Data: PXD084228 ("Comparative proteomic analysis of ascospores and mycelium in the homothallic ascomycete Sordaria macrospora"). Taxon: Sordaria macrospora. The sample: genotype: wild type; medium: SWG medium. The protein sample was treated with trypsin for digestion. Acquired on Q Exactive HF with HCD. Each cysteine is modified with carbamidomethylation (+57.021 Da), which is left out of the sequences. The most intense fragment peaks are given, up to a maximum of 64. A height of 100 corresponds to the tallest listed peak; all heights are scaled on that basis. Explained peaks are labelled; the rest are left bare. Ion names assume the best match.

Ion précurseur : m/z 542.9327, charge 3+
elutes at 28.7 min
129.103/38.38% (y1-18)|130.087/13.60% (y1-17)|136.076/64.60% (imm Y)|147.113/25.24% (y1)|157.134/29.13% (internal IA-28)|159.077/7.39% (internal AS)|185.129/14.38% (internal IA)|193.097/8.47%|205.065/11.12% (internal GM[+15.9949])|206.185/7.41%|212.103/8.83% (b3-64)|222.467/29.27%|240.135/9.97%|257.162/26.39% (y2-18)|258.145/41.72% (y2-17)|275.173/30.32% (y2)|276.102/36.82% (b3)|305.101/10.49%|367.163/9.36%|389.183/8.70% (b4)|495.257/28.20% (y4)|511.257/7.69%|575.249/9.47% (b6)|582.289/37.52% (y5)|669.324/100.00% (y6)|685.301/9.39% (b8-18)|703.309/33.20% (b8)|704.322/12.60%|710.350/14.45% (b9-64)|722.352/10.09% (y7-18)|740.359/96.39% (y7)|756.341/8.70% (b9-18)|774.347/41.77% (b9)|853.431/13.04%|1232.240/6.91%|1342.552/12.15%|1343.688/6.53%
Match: AGM[+15.9949]IADAGALASSGYQK, 99%
Modified residues: oxidation on M3 | Elemental formula: C68H111N19O25S | Monoisotopic mass: 1625.7719 Da | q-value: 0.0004 | From protein: Aminopeptidase (SMACR_00380, A0A8S8ZP02) | Residues: 669-685 | Precursor neutral mass: 1625.776 Da | Order not fixed by the main ion series: A1-M3, A5-D6, A7-G8, G14-Y15